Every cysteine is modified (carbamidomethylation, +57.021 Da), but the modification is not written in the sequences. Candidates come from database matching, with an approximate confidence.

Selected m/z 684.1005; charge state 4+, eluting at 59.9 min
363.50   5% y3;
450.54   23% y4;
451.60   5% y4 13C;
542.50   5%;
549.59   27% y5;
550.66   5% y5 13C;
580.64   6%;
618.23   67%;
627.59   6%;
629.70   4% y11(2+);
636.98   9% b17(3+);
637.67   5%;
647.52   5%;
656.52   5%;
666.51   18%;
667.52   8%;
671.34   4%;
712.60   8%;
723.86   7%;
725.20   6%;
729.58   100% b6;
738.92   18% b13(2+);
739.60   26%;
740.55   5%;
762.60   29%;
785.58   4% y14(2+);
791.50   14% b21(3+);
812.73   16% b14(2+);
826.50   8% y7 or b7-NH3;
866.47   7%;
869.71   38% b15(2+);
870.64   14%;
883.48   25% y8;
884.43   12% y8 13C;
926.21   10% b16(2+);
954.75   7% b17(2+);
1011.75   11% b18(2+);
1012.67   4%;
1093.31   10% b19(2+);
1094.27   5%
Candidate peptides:
1. HIDSIYNHIAQAIFNLGNYVSSTR - secure, 99%
Mods: none | Mass error: +2.1 ppm | Matched intensity: 59% | Source protein: Zinc finger ZPR1-type domain-containing protein (CHLRE_08g372850v5, A8JEV7) | Organism: Chlamydomonas reinhardtii | Measured neutral mass: 2732.373 Da

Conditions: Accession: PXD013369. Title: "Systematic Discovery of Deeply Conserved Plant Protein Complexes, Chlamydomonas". Sample organism: Chlamydomonas reinhardtii. Conditions of this sample: run type: fraction series; material: whole cells; fraction: 50. Peptides were generated by digestion with trypsin. Spectra were acquired by CID fragmentation. Fragments were measured at unit resolution, so match them within 0.5 m/z.